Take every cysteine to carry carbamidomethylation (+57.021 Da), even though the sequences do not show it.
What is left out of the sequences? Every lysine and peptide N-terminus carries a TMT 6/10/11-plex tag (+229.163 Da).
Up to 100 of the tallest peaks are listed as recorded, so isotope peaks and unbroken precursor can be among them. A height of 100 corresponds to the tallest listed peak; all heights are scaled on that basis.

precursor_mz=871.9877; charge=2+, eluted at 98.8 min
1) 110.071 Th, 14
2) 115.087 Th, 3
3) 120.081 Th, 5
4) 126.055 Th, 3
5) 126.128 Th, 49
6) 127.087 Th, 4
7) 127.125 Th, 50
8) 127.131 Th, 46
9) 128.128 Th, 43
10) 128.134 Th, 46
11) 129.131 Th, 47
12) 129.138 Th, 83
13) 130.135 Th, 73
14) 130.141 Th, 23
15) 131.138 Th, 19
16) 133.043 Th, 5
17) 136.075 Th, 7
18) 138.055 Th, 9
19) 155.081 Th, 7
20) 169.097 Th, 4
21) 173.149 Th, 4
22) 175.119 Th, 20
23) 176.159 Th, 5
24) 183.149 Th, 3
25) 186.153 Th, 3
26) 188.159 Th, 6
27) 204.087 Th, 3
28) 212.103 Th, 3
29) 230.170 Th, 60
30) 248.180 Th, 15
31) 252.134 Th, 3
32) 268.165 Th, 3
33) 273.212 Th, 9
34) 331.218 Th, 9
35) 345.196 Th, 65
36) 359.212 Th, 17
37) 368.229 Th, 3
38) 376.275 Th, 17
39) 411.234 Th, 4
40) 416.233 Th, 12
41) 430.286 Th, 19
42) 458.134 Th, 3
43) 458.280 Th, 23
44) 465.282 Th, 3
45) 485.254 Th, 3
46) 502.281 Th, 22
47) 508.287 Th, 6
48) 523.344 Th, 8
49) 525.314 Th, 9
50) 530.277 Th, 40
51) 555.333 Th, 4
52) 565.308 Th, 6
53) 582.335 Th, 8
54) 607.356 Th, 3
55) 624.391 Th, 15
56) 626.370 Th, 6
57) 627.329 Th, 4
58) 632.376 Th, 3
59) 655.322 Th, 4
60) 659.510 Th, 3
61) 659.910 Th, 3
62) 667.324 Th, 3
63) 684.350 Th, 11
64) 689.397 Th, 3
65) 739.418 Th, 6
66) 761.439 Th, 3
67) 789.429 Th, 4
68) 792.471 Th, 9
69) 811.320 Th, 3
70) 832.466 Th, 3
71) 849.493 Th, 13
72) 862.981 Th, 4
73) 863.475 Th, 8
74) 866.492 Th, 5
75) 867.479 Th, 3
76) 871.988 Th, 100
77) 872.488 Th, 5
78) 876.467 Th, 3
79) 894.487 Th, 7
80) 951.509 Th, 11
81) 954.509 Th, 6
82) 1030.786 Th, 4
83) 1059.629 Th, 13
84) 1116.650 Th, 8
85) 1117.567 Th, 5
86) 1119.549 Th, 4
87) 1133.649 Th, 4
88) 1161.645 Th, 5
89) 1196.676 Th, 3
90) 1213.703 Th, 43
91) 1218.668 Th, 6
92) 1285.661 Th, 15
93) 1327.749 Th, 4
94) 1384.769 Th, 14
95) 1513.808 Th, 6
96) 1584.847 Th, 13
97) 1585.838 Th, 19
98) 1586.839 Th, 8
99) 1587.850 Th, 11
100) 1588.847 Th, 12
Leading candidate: EGNPGPLGPIGPPGVR
Est. probability: 99%
Alternatives: none in contention
PTMs: only the fixed ones
Chemical formula: C75[13C]4H128N21[15N]O22
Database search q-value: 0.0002
Protein: Collagen alpha-2(V) chain (Col5a2, Q3U962)
Residues: 1185-1200
Precursor neutral mass: 1741.961 Da
Order taken from the database: P6-L7, P9-I10, P12-V15
Peak annotations:
m/z 175.119: y1
m/z 525.314: y5
m/z 582.335: y6
m/z 792.471: y8
m/z 849.493: y9
m/z 1059.629: y11
m/z 1116.650: y12
m/z 1213.703: y13
m/z 607.356: y13++
m/z 1327.749: y14
m/z 1384.769: y15
m/z 359.212: b1
m/z 416.233: b2
m/z 530.277: b3
m/z 627.329: b4
m/z 684.350: b5
m/z 894.487: b7
m/z 951.509: b8
m/z 1161.645: b10
m/z 1218.668: b11
m/z 411.234: y4-NH3
m/z 508.287: y5-NH3
m/z 565.308: y6-NH3
m/z 832.466: y9-NH3
m/z 1196.676: y13-NH3
m/z 667.324: b5-NH3
m/z 331.218: a1
m/z 502.281: a3
m/z 866.492: a7
m/z 1133.649: a10
m/z 862.981: prec-H2O++
m/z 863.475: prec-NH3++
m/z 871.988: prec++
m/z 252.134: internal-PGP
m/z 268.165: internal-GPL
m/z 230.170: tag ion
m/z 126.128: tag reporter
m/z 127.125: tag reporter
m/z 127.131: tag reporter
m/z 128.128: tag reporter
m/z 128.134: tag reporter
m/z 129.131: tag reporter
m/z 129.138: tag reporter
m/z 130.135: tag reporter
m/z 130.141: tag reporter
m/z 131.138: tag reporter
m/z 872.488: prec++ iso1

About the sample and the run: Sample origin: Mus musculus. Sample details: material: primary lung fibroblasts; tmt channels: control, hypoosmotic, hyperosmotic, low temperature, high temperature (duplicates) mixed in one run. Digest: trypsin. Run on Q Exactive, fragmented with HCD.